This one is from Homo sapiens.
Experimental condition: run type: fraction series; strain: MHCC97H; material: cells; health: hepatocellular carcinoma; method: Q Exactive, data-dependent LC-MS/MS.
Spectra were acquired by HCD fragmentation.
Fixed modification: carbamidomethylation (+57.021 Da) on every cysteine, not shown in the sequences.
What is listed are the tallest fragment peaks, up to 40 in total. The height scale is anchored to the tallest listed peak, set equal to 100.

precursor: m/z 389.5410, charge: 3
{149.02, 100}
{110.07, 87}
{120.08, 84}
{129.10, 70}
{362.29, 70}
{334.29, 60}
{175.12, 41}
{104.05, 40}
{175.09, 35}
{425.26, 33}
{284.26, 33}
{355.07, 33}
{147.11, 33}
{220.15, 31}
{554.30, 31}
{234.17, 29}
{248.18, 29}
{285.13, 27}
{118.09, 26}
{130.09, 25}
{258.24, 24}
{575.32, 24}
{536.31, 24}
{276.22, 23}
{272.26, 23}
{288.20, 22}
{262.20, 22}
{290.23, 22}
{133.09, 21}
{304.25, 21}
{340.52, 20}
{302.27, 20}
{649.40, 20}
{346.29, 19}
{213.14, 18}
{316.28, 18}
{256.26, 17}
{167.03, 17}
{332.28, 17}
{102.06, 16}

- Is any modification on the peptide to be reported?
  No modifications to list.

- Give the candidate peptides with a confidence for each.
  - FHNTLEHLR | confident, 98%

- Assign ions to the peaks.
  102.06 is E immonium, 110.07 is H immonium, 120.08 is F immonium, 175.12 is y1, 213.14 is y3²⁺, 285.13 is b2, 288.20 is y2, 340.52 is y8³⁺, 425.26 is y3, 554.30 is y4